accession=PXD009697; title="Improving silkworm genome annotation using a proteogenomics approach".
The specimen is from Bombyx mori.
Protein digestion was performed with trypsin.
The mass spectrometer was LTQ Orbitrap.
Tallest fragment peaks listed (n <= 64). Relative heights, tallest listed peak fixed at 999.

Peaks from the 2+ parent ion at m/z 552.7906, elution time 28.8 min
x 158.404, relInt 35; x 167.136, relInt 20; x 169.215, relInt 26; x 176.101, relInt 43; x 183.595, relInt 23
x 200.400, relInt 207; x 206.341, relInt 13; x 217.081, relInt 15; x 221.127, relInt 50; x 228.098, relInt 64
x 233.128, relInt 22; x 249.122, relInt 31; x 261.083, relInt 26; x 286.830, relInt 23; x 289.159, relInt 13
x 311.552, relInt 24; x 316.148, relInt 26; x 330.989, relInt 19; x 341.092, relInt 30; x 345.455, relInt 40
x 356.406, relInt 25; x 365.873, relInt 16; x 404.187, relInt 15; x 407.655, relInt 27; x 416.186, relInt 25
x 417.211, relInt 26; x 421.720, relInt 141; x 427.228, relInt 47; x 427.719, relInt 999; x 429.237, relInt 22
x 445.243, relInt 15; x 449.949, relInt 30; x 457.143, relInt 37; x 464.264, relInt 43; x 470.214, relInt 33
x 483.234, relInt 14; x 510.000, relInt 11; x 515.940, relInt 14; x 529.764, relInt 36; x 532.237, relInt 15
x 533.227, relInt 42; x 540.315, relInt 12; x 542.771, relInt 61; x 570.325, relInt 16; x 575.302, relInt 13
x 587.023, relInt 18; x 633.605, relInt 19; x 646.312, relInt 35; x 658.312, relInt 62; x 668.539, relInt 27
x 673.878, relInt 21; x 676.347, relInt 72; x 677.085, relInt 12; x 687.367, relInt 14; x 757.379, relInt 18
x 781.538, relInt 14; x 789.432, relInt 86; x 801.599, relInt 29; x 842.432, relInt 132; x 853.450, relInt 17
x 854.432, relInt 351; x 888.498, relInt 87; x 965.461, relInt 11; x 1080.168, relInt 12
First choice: SEVITN[+0.9840]VVN[+0.9840]K (confidence 40%) or anything else (confidence 60%)
Peak annotations: {"b2": 217.08, "b3": 316.15, "b4": 429.24, "y5": 575.30, "y6": 676.35, "y7": 789.43, "y8": 888.50}